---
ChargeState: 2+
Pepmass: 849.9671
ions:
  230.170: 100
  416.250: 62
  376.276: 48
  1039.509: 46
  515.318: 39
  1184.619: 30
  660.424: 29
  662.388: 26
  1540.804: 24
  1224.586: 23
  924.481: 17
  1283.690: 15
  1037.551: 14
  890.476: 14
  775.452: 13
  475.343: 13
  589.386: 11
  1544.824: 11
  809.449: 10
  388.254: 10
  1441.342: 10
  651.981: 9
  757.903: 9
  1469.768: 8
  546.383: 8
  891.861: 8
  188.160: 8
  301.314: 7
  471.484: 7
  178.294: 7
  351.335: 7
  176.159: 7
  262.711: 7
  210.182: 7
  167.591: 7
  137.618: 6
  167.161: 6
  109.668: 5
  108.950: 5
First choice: [TMT6plex]-WVFFDDANVK[TMT6plex]
Confidence: firm
Mods: a TMT 6/10/11-plex tag on the N-terminus and a TMT 6/10/11-plex tag on K10
Theoretical neutral mass: 1697.9183 Da
Share of listed intensity explained: 75%
Bonds covered: 9 of 9
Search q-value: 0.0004
Observed mass: 1697.920 Da
Ions assigned: cleaved tag = 230.170 | b1 = 416.250 | y1 = 376.276 | b6 = 1039.509 | b2 = 515.318 | y8 = 1184.619 | y4 = 660.424 | b3 = 662.388 | b8 = 1224.586 | b5 = 924.481 | y9 = 1283.690 | y7 = 1037.551 | y6 = 890.476 | y5 = 775.452 | y2 = 475.343 | y3 = 589.386 | b4 = 809.449 | a1 = 388.254

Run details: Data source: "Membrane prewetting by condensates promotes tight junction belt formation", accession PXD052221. Organism of origin: Canis lupus familiaris. The sample: strain: MDCK-II. Proteins were proteolysed with trypsin. Measured on Orbitrap Fusion Lumos.